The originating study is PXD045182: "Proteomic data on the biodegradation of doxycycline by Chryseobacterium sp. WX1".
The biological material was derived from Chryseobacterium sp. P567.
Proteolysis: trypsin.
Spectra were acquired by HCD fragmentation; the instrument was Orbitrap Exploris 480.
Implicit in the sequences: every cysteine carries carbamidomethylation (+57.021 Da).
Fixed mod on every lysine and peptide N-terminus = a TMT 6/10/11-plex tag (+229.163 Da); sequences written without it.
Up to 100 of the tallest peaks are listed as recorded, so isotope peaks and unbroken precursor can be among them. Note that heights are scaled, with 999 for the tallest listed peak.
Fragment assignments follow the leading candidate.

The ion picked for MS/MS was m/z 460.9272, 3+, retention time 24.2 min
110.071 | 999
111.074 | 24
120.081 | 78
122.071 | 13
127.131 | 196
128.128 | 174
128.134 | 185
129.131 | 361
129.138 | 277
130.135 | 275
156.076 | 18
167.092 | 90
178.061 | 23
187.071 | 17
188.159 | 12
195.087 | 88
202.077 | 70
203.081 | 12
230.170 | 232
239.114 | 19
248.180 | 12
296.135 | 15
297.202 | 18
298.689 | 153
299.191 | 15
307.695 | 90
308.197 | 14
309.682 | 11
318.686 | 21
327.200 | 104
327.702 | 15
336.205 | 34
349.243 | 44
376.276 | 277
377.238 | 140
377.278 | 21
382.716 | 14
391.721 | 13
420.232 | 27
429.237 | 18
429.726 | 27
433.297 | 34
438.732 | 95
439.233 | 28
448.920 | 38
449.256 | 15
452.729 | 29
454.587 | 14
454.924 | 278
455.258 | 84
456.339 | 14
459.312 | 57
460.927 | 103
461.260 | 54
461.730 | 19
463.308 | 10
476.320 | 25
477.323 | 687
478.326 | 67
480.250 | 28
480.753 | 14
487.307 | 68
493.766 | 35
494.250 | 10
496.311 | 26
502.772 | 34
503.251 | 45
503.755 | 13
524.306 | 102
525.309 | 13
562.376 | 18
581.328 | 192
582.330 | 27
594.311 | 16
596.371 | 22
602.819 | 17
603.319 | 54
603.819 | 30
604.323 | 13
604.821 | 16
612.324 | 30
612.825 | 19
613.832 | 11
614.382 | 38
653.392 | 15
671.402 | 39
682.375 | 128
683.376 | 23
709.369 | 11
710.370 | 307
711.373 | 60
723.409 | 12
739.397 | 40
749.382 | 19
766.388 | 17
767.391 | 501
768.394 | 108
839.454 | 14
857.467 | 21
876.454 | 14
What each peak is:
y_1 +K	376.276
y_2 +T	477.323
y_3 +H	614.382
y_3 2+	307.695
y_4 +G	671.402
y_4 2+	336.205
y_6 +GE	857.467
y_6 2+	429.237
y_7 2+ +F	502.772
b_1 +F	377.238
b_2 +F	524.306
b_3 +G	581.328
b_4 +E	710.370
b_5 +G	767.391
b_6 2+ +H	452.729
b_7 2+ +T	503.251
y_2-H2O	459.312
y_3-H2O	596.371
y_3-H2O 2+	298.689
y_4-H2O	653.392
y_4-H2O 2+	327.200
y_5-H2O 2+	391.721
y_6-H2O	839.454
y_6-H2O 2+	420.232
y_7-H2O 2+	493.766
b_5-H2O	749.382
b_7-H2O 2+	494.250
a_1	349.243
a_2	496.311
a_4	682.375
a_5	739.397
precursor-H2O 3+	454.924
precursor 3+	460.927
internal GH-CO	167.092
internal GE	187.071
internal GH	195.087
internal HT	239.114
internal GHT	296.135
H immonium	110.071
F immonium	120.081
intact tag	230.170
tag reporter	127.131
tag reporter	128.128
tag reporter	128.134
tag reporter	129.131
tag reporter	129.138
tag reporter	130.135
H immonium M+1	111.074
y_3-H2O 2+ M+1	299.191
y_3 2+ M+1	308.197
y_4-H2O 2+ M+1	327.702
y_1 M+1	377.278
precursor-H2O 3+ M+1	455.258
precursor 3+ M+1	461.260
y_2 M+1	478.326
b_7 2+ M+1	503.755
b_2 M+1	525.309
b_3 M+1	582.330
a_4 M+1	683.376
b_4 M+1	711.373
b_5 M+1	768.394
Sequences that fit: {"FFGEGHTK": "high"}
Monoisotopic mass: 1379.7603 Da; Intensity explained: 89%; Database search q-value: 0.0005; Precursor neutral mass: 1379.760 Da; Order not fixed by the main ion series: none